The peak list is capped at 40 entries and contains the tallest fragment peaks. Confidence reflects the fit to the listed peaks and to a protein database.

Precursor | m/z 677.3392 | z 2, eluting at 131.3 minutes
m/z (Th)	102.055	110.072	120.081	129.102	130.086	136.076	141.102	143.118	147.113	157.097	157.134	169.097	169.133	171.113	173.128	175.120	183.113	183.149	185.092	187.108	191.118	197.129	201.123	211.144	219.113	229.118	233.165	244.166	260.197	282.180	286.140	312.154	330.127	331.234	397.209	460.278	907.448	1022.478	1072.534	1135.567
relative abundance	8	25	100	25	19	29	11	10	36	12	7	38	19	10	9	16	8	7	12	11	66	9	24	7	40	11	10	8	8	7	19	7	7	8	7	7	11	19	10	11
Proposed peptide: AFLDGNFEEALK
Assignment confidence: 0.99
Runners-up: -
Modifications: none; Precursor mass error: +1.9 ppm; Cleavages seen: 7 of 11; Protein match: PRotein arginine MethylTransferase (prmt-9, O02325); Protein positions: 19-30; Measured neutral mass: 1352.664 Da; Order taken from the database: A1-F2, G5-E8
Marked peaks:
immonium E 102.06
immonium F 120.08
y1-H2O 129.10
y1-NH3 130.09
y1 147.11
a2 191.12
internal LD-CO 201.12
b2 219.11
internal LD 229.12
y2 260.20
internal LDG 286.14
internal EEA 330.13
y3 331.23
y4 460.28
y8 907.45
y9 1022.48
y10 1135.57

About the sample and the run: Species listed for the study: Caenorhabditis elegans and Homo sapiens. Cleaved with trypsin. Spectra from Q Exactive HF, fragmentation method HCD.